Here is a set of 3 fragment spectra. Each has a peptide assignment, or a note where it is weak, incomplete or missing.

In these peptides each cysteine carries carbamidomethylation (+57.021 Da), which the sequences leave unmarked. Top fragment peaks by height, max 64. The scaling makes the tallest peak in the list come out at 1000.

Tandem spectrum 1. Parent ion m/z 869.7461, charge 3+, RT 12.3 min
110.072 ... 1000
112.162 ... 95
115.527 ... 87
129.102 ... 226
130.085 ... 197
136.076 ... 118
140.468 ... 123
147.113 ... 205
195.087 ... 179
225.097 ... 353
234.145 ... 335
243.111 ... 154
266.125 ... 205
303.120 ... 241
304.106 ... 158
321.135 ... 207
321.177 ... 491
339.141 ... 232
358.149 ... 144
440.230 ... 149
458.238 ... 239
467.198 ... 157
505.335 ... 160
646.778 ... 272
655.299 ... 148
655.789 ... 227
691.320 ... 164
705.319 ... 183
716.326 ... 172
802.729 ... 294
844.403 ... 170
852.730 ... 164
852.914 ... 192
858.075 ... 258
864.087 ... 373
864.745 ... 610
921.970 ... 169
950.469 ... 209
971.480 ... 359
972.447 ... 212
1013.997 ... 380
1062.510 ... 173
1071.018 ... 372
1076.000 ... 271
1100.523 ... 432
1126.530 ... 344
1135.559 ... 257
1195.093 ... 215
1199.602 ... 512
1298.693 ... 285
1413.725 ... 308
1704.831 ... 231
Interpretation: NSHQNKGHYQ(deam)NVVEVREEHSSK
How sure: 0.55
Alternatives: NSHQNKGHYQN(deam)VVEVREEHSSK (prob. 0.40)
Species: Homo sapiens
Fragment matches (best match): Imm-H (110.072), y1-H2O (129.102), y1-NH3 (130.085), Imm-Y (136.076), y1 (147.113), GH internal (195.087), b4-H2O(2+) (225.097), y2 (234.145), QN internal (243.111), HQ internal (266.125), b3-H2O (321.135), y3 (321.177), b3 (339.141), GHY internal (358.149), y4-H2O (440.230), y4 (458.238), b4 (467.198), b11-NH3(2+) (646.778), b11(2+) (655.299), b6-H2O (691.320), y6 (716.326), y20(3+) (802.729), y14-NH3(2+) (844.403), y14(2+) (852.914), prec-NH3(3+) (864.087), y8 (971.480), y17(2+) (1013.997), y18-NH3(2+) (1062.510), y18(2+) (1071.018), y9 (1100.523), y19-NH3(2+) (1126.530), y10 (1199.602), y11 (1298.693), y14 (1704.831)

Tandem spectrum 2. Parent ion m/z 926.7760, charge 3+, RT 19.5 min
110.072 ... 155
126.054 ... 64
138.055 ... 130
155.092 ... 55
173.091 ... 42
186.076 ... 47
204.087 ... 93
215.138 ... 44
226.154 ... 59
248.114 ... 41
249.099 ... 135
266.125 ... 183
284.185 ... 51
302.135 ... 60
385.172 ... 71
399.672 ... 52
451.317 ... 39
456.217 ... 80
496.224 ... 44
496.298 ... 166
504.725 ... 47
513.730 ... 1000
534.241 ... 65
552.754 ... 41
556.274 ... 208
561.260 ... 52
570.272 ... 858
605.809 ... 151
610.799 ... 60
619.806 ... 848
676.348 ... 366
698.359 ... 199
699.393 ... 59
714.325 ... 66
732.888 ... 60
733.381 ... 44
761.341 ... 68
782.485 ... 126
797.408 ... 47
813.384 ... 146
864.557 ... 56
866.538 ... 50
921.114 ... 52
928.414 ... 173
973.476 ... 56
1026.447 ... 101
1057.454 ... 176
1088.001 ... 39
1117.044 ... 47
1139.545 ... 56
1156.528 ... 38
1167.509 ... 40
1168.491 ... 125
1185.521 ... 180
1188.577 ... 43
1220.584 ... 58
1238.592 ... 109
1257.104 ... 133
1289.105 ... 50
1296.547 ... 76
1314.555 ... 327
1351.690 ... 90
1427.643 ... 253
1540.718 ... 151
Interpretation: HQHGSHGGLDIVIIEQEDDSDRHLA
How sure: 0.99
Elemental formula: C116H180N38O42
Species: Homo sapiens
Fragment matches: Imm-H (110.072), b2-H2O (248.114), b2-NH3 (249.099), b2 (266.125), b3-H2O (385.172), b8(2+) (399.672), b9(2+) (456.217), SDRH internal (496.224), y4 (496.298), b10-H2O(2+) (504.725), b10(2+) (513.730), b11-H2O(2+) (561.260), b11(2+) (570.272), b12-H2O(2+) (610.799), b12(2+) (619.806), b13(2+) (676.348), y6 (698.359), y12(2+) (714.325), b14(2+) (732.888), b15(2+) (797.408), y7 (813.384), prec-NH3(3+) (921.114), y8 (928.414), b10 (1026.447), y9 (1057.454), b11 (1139.545), y10-H2O (1167.509), y10-NH3 (1168.491), y10 (1185.521), y22(2+) (1188.577), b12-H2O (1220.584), b12 (1238.592), y23(2+) (1257.104), y11-H2O (1296.547), y11 (1314.555), b13 (1351.690), y12 (1427.643), y13 (1540.718)

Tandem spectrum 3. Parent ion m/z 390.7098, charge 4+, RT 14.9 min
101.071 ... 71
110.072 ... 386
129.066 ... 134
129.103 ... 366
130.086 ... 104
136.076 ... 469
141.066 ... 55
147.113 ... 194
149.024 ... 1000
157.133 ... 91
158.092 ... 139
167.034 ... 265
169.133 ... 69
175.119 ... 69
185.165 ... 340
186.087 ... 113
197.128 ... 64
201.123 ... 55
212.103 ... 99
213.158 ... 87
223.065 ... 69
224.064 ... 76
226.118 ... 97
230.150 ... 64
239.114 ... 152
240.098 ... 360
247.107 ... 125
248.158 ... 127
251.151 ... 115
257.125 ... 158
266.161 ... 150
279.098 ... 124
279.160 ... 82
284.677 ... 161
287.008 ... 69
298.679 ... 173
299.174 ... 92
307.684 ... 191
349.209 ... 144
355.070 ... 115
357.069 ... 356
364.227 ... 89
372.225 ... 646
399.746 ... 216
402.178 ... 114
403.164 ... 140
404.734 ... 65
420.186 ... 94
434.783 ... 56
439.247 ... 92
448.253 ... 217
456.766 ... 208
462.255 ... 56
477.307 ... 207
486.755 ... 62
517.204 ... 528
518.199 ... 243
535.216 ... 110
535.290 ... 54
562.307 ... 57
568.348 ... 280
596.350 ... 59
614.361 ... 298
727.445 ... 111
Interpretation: QQYDLNALHKTTK
How sure: 0.99
Elemental formula: C68H110N20O22
Species: Homo sapiens
Fragment matches: a1 (101.071), Imm-H (110.072), y1-H2O (129.103), y1-NH3 (130.086), Imm-Y (136.076), y1 (147.113), NA-CO internal (158.092), NA internal (186.087), y2-H2O (230.150), b2-H2O (239.114), b2-NH3 (240.098), y2 (248.158), LH internal (251.151), b2 (257.125), HK internal (266.161), YD internal (279.098), y5-H2O(2+) (298.679), y5-NH3(2+) (299.174), y5(2+) (307.684), y3 (349.209), y6(2+) (364.227), y7(2+) (399.746), b3-H2O (402.178), b3-NH3 (403.164), b3 (420.186), y8-NH3(2+) (448.253), y8(2+) (456.766), y4 (477.307), b4-H2O (517.204), b4 (535.216), y10-NH3(2+) (562.307), y5-H2O (596.350), y5 (614.361), y6 (727.445)

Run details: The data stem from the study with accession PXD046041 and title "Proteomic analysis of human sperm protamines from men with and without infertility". Origin (species): Homo sapiens. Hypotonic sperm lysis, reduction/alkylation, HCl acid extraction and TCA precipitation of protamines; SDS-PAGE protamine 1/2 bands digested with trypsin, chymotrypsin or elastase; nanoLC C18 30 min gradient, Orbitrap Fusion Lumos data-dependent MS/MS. The protein sample was treated with trypsin for digestion. Tandem mass spectra were obtained on Orbitrap Fusion Lumos.